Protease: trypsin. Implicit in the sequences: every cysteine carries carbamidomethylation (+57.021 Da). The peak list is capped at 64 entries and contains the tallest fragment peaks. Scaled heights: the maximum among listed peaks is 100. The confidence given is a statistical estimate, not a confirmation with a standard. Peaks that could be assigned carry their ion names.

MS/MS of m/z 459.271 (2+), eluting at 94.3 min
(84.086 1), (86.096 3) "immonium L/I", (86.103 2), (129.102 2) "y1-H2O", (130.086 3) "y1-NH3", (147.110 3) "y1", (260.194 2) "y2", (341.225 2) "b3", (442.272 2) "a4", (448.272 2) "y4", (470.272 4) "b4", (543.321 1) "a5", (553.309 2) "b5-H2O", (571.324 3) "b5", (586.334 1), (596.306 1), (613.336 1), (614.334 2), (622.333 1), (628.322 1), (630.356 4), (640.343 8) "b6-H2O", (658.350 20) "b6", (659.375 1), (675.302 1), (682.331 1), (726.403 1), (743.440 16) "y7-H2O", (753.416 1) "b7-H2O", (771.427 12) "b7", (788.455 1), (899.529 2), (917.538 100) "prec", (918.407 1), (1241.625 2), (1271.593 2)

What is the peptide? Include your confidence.
RALETSIK (0.99)

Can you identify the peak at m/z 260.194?
m/z 260.194 = y2; the last 2 residues (IK), charge 1+.